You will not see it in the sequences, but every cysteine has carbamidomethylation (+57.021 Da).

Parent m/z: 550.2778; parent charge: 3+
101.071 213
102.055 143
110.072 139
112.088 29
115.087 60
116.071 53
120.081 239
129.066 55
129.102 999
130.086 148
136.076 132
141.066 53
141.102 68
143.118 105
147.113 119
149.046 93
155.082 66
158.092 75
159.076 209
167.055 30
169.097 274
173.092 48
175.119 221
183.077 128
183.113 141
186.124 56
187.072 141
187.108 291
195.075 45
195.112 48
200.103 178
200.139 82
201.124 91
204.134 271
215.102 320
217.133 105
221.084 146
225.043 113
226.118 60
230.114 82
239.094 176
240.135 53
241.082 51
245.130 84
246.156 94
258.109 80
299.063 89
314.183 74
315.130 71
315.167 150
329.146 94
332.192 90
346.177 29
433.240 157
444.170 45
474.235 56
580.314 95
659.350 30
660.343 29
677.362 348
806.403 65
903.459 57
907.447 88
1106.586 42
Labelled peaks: {"147.113": "y1", "204.134": "y2", "332.192": "y3", "433.240": "y4", "580.314": "y5", "677.362": "y6", "806.403": "y7", "907.447": "y8", "1106.586": "y10", "215.102": "b2", "129.102": "y1-H2O", "130.086": "y1-NH3", "186.124": "y2-H2O", "314.183": "y3-H2O", "315.167": "y3-NH3", "659.350": "y6-H2O", "187.108": "a2", "315.130": "int(DAQ)", "329.146": "int(AQE)", "346.177": "int(PFT)", "444.170": "int(DAQE)", "474.235": "int(PFTQ)", "101.071": "Q immonium", "102.055": "E immonium", "120.081": "F immonium"}
Candidate peptides:
1. VDAQEAKTEPFTQGK | 0.99
Modifications: none | Calculated mass: 1647.8104 Da | Precursor mass error: +0.7 ppm | Bonds covered: 10 of 14 | Source protein: A-kinase anchor protein 12 (AKAP12, Q02952) | Location: 1096-1110 | Organism: Homo sapiens

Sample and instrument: The origin of the sample is Homo sapiens. Conditions of this sample: strain: HUVEC (primary human umbilical vein endothelial cells); material: endothelial cells; extract: cytoplasmic protein fraction; treatment: untreated control; method: Q Exactive, data-dependent acquisition, label-free. Protein cleavage by trypsin. For these spectra the fragmentation method was HCD.